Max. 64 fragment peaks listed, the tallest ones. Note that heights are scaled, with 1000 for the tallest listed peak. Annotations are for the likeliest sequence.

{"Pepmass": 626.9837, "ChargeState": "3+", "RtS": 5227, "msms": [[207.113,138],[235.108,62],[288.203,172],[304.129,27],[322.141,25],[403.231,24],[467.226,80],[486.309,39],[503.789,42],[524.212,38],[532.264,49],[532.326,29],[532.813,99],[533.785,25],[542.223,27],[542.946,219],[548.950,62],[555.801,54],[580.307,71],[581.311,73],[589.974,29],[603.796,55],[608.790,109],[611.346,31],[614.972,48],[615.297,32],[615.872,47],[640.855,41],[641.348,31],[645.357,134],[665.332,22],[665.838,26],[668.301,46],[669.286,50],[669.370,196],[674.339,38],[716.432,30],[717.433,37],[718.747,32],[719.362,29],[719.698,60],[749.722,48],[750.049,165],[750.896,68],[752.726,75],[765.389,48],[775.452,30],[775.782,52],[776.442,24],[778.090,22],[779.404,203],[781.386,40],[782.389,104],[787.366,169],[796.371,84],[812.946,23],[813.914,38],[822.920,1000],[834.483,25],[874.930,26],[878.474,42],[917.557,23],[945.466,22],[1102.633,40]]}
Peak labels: 288.203 is y2, 403.231 is y3, 645.357 is y5, 555.801 is y9^2+, 640.855 is y11^2+, 669.370 is y12^2+, 750.896 is y13^2+, 779.404 is y14^2+, 822.920 is y15^2+, 548.950 is y15^3+, 235.108 is b2, 322.141 is b3, 542.223 is b5, 674.339 is b13^2+, 796.371 is b15^2+, 813.914 is y15-H2O^2+, 304.129 is b3-H2O, 524.212 is b5-H2O, 608.790 is b12-H2O^2+, 665.332 is b13-H2O^2+, 787.366 is b15-H2O^2+, 207.113 is a2, 665.838 is b13-H2O^2+ 13C
Proposed peptides:
1) SFSGYGGLSHQILEDLR: very strong
Modified residues: none
Molecular formula: C83H127N23O27
Theoretical neutral mass: 1877.9272 Da
Error: +1.1 ppm
Explained intensity: 57%
Backbone bonds with an ion: 10 of 16
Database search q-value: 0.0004
Neutral mass: 1877.929 Da
Order taken from the database: S1-F2, G7-L8, S9-I12, L16-R17

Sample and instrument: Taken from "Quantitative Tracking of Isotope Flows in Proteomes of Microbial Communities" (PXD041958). Proteins were subjected to digestion with trypsin. Fragmentation was carried out by CID, with LTQ Orbitrap Velos as the instrument.